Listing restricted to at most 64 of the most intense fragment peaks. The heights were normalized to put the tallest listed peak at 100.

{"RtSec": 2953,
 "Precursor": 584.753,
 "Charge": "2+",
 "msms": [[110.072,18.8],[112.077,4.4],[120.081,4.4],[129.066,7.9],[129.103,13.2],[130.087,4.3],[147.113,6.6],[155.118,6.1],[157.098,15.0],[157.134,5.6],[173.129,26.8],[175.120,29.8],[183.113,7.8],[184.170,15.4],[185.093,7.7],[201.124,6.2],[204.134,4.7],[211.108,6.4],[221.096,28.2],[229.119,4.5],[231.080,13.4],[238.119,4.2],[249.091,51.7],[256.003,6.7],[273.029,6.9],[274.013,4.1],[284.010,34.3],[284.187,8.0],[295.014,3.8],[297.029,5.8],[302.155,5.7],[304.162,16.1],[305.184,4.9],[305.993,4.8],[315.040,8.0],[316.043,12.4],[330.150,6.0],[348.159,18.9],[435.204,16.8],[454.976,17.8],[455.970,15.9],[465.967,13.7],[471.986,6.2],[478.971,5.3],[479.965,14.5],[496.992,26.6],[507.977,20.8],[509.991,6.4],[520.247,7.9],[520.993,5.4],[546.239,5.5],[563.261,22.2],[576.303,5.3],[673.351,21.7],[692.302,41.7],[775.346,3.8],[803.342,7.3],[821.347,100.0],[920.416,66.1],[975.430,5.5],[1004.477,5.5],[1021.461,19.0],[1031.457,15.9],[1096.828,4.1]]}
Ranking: {"M[+15.9949]TVEEQMER": 0.99}
Mods: oxidation on M1
Molecular formula: C45H77N13O19S2
Calculated mass: 1167.4900 Da
Share of listed intensity explained: 55%
Protein match: Pleckstrin homology domain-containing family A member 5 (PLEKHA5, Q9HAU0)
Species: Homo sapiens
Order not fixed by the main ion series: none
Ion assignments: 175.12 y1, 304.16 y2, 435.20 y3, 563.26 y4, 692.30 y5, 821.35 y6, 920.42 y7, 1021.46 y8, 249.09 b2, 348.16 b3, 546.24 y4-NH3, 803.34 y6-H2O, 185.09 b2-CH4SO, 231.08 b2-H2O, 330.15 b3-H2O, 221.10 a2, 173.13 internal TV-CO, 183.11 internal TV-H2O, 201.12 internal TV, 211.11 internal VE-H2O, 229.12 internal VE

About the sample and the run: Derived from Homo sapiens. The sample: strain: HEK293T; material: cells; method: Q Exactive, data-dependent MS/MS. Proteins were subjected to digestion with trypsin. Peptide fragmentation: HCD.